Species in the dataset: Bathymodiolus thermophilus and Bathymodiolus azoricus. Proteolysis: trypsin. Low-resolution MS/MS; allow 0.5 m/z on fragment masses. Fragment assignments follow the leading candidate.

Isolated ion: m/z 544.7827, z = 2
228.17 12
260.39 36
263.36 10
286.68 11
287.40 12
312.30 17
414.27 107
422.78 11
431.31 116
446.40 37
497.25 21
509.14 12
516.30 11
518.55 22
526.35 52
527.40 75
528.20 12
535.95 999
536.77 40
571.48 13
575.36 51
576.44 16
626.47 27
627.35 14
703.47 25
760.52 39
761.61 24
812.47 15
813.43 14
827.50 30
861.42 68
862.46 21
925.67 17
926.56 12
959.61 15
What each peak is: 260.39 (y2) | 446.40 (y4) | 575.36 (y5) | 703.47 (y6) | 760.52 (y7) | 861.42 (y8) | 431.31 (y8^2+) | 312.30 (b3-NH3) | 497.25 (b5-NH3) | 626.47 (b6-NH3) | 535.95 (p-H2O^2+) | 576.44 (y5 isotope) | 627.35 (b6-NH3 isotope) | 761.61 (y7 isotope) | 862.46 (y8 isotope)
Likeliest peptide: QVTGQEGELK (prob. 99%)
Modifications: none
Elemental formula: C45H77N13O18
Monoisotopic mass: 1087.5510 Da
Precursor error: -0.1 ppm
Share of listed intensity explained: 75%
Precursor neutral mass: 1087.551 Da
Order taken from the database: Q1-V2, G7-E8, L9-K10